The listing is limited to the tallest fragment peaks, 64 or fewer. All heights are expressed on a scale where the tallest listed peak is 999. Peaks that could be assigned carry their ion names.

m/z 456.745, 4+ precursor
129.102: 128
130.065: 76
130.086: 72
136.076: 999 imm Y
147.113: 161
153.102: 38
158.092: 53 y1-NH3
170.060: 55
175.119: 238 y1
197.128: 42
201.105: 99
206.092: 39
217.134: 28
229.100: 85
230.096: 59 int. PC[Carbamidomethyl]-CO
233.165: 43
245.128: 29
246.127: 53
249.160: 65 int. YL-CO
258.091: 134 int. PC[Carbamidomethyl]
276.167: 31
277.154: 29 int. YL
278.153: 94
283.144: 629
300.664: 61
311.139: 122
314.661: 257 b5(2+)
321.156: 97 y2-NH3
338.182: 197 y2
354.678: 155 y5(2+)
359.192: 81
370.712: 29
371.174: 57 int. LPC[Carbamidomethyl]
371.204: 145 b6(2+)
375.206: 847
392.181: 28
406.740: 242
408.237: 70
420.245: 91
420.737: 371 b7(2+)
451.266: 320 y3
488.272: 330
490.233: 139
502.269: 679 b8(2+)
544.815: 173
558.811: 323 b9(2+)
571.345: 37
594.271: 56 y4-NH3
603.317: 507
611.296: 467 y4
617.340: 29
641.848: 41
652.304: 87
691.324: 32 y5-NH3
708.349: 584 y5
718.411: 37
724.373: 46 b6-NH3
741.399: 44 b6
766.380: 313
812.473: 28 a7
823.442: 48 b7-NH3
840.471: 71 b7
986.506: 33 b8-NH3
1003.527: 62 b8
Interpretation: GRREEIVYLPC[Carbamidomethyl]IYR
P(correct): 0.99
Mods: carbamidomethylation on C11; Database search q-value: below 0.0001; Source protein: Methanethiol oxidase (selenbp1, A0A8C4DN00); Protein positions: 36-49; Neutral mass: 1822.951 Da

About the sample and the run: Species sampled: Dicentrarchus labrax. European seabass juveniles were fed plant-based diets with four dietary methionine levels (0.77%, 1%, 1.36% and 1.66% w/w; 1% is the reference diet) for 85 days in triplicate tanks. Liver proteomes of three fish per tank (nine per diet) were compared by label-free shotgun proteomics to assess the hepatic response to methionine supplementation. The sample: material: liver; time: 85 days of feeding. The enzyme used for digestion was trypsin. Instrument | Q Exactive.